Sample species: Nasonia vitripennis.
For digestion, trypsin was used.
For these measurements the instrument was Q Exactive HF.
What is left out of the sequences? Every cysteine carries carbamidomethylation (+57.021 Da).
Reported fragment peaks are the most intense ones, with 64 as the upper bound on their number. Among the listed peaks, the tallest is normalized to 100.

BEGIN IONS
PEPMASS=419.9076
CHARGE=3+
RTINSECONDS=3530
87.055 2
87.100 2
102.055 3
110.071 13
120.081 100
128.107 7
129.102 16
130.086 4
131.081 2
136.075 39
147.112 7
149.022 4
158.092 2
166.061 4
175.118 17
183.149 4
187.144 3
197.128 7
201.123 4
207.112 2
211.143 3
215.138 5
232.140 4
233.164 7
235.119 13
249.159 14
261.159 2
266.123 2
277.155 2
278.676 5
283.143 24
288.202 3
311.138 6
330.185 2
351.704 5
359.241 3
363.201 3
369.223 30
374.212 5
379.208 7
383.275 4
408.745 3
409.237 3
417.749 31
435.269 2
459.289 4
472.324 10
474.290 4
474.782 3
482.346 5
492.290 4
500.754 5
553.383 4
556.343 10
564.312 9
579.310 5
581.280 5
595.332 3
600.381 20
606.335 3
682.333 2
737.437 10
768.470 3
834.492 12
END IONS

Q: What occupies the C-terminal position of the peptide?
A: It is arginine (R).

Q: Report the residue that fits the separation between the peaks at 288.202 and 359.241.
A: The gap comes to 71.039. The residue that fits is alanine (A), residue mass 71.037.

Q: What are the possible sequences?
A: {"FYLPHQLAIR": "confident"}

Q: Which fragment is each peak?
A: 175.118 = y1+, 288.202 = y2+, 359.241 = y3+, 472.324 = y4+, 600.381 = y5+, 737.437 = y6+, 369.223 = y6++, 834.492 = y7+, 417.749 = y7++, 474.290 = y8++, 311.138 = b2+, 158.092 = y1-NH3+, 409.237 = y7-NH3++, 283.143 = a2+, 183.149 = int LP-CO, 211.143 = int LP, 235.119 = int PH, 249.159 = int YL-CO, 266.123 = int HQ, 277.155 = int YL, 110.071 = immonium H, 120.081 = immonium F, 136.075 = immonium Y
Likely co-fragmented peptide: RILVATNLFGR (3+, m/z 420.59): 232.140 = y2+, 379.208 = y3+, 383.275 = b3+, 482.346 = b4+, 492.290 = y4+, 553.383 = b5+, 606.335 = y5+, 768.470 = b7+